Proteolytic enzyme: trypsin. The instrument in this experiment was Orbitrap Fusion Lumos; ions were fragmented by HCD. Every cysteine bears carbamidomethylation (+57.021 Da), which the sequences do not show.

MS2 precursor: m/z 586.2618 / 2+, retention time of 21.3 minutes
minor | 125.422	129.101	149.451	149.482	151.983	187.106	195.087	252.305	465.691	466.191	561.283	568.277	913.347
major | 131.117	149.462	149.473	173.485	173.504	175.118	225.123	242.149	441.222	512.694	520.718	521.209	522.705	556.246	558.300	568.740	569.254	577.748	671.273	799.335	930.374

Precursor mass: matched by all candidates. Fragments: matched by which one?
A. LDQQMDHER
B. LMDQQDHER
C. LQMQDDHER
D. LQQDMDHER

Candidate C.

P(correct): 99%
Peak annotations:
y1	175.118
b2-NH3	225.123
b2	242.149
y3	441.222
y7^2	465.691
y7^2 isotope	466.191
y8-H2O^2	520.718
y8-NH3^2	521.209
y4	556.246
parent-NH3^2	577.748
y5	671.273
y6	799.335
y7-NH3	913.347
y7	930.374